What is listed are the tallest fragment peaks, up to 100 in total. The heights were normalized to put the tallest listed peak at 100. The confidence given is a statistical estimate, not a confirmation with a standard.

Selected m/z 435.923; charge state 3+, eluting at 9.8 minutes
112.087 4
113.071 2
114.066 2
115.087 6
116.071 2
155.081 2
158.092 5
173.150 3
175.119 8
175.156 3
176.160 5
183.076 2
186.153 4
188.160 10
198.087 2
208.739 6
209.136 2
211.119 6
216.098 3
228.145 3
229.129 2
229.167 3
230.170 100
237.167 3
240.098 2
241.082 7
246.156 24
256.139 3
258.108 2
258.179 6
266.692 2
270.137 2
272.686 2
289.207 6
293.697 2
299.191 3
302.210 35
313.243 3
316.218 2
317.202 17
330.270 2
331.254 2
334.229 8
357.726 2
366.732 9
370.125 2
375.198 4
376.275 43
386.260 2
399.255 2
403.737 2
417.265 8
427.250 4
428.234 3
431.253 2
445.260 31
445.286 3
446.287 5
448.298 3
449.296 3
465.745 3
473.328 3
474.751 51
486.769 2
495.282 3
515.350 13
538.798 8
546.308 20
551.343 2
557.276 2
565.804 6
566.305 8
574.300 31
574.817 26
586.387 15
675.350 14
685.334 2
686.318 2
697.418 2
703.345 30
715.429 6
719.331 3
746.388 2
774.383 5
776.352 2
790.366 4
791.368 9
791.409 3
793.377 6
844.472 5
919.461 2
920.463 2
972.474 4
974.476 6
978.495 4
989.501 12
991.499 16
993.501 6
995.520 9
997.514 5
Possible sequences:
* [TMT6plex]-SQEEARK[TMT6plex], secure
Mods: a TMT 6/10/11-plex tag on the N-terminus and a TMT 6/10/11-plex tag on K7
Calculated monoisotopic mass: 1304.7454 Da
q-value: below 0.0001
Order not fixed by the main ion series: none
Annotated peaks:
230.17 cleaved tag
376.28 y1
302.21 y3++
445.26 b2
574.30 b3
703.35 b4
546.31 a3
317.20 b1
586.39 y3-NH3
675.35 a4
515.35 y2-NH3
366.73 y4++
417.27 a2
258.18 y2-NH3++
715.43 y4-NH3
289.21 a1
844.47 y5-NH3
774.38 b5
112.09 immonium R-NH3
427.25 b2-H2O
465.75 b6++
495.28 y6++
428.23 b2-NH3
686.32 b4-NH3
266.69 y2++
557.28 b3-NH3
357.73 y4-H2O++
293.70 y3-NH3++
431.25 y5++
746.39 a5
685.33 b4-H2O
486.77 y6-NH3++

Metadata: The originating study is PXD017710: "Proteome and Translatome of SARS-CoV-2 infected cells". Sample: Homo sapiens. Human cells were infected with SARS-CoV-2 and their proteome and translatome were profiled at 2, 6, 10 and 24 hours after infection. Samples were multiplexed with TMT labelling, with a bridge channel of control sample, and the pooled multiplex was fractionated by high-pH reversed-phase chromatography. The sample: run type: fraction series; material: cells; fraction: 2. Protease for the digest: trypsin. Instrument and fragmentation method: Q Exactive HF, HCD.